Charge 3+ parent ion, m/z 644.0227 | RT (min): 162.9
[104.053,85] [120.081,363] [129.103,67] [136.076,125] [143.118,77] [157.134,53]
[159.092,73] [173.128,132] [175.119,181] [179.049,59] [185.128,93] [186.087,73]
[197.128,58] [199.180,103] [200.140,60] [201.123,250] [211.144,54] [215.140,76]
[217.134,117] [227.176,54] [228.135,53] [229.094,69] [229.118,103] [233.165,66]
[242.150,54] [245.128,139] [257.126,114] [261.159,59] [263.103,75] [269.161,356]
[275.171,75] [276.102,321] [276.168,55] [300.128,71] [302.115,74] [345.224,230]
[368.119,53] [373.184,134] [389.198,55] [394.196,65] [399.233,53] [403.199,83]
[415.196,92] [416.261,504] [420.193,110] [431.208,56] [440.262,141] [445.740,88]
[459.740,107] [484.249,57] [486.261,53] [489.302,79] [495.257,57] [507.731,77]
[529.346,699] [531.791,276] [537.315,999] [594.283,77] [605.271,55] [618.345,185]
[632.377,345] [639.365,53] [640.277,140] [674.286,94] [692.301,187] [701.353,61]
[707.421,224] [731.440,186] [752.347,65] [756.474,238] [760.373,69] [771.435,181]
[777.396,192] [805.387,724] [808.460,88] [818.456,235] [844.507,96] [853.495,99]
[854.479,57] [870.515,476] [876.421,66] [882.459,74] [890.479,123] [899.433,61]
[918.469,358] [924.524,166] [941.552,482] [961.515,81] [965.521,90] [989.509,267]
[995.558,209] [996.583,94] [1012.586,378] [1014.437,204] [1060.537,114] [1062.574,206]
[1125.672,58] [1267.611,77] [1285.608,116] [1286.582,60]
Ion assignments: 104.053 imm(M), 157.134 int LA-CO, 173.128 int SL-CO, 175.119 y1, 185.128 int LA, 186.087 int AN, 199.180 int LL-CO, 200.140 int NL-CO, 201.123 int SL, 227.176 int LL, 228.135 int NL, 229.094 int NN, 242.150 int LAG, 257.126 int AAN, 300.128 int ANN, 345.224 y3, 373.184 b3, 394.196 b7-H2O 2+, 399.233 y4-NH3, 403.199 b7 2+, 416.261 y4, 459.740 b8 2+, 495.257 b9 2+, 529.346 y5, 605.271 b5, 674.286 b6-H2O, 692.301 b6, 756.474 y7, 777.396 a7, 805.387 b7, 853.495 y8-NH3, 870.515 y8, 890.479 a8, 918.469 b8, 924.524 y9-NH3, 941.552 y9, 961.515 a9, 989.509 b9, 995.558 y10-NH3, 1012.586 y10, 1060.537 b10, 1125.672 y11
Sequence: TRN[Deamidated]TMSLLAANNLLAGLR (prob. 99%)
PTMs: deamidation on N3
Elemental formula: C81H144N26O26S
Monoisotopic mass: 1929.0466 Da
Precursor error: -0.2 ppm
Backbone bonds with an ion: 12 of 17
Measured neutral mass: 1929.046 Da

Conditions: The origin of the sample is Homo sapiens. Experimental condition: material: prostate tissue, FFPE radical prostatectomy; extract: whole cell protein extract, FASP digest; method: super-SILAC spike-in, SAX fractionation, Q Exactive. The proteins were cleaved with trypsin. Note that fragmentation was by HCD.